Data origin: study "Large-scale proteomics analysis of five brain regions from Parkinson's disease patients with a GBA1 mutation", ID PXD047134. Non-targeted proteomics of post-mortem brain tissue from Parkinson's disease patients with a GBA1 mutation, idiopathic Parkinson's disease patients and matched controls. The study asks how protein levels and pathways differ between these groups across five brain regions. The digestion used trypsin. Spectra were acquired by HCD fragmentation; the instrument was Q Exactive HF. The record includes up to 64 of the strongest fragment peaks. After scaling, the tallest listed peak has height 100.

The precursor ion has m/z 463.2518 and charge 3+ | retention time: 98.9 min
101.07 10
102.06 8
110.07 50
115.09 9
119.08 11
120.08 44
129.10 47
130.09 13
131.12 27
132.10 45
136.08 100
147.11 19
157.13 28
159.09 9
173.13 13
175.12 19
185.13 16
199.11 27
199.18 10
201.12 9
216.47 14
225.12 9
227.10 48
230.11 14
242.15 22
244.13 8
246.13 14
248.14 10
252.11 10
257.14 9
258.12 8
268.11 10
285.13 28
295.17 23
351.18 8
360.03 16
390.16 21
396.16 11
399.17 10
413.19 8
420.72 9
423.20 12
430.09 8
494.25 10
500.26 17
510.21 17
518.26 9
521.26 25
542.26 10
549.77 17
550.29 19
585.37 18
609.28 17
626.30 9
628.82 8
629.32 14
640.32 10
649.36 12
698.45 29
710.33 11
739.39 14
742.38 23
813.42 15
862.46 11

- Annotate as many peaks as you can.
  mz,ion
132.10,y1
295.17,y2
521.26,y4
649.36,y5
862.46,y7
500.26,y8 2+
242.15,b2
640.32,b5
739.39,b6
628.82,b10 2+
629.32,y10-NH3 2+
225.12,b2-NH3
351.18,internal-HNV
390.16,internal-PEY
518.26,internal-KPEY
101.07,immonium Q
102.06,immonium E
110.07,immonium H
120.08,immonium F
136.08,immonium Y

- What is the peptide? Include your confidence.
  1. IQFHNVKPEYL [near certain]

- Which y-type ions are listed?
  y1, y2, y4, y5, y7 and y8.

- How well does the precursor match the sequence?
  The deviation from the calculated m/z of 463.2505 is +2.9 ppm.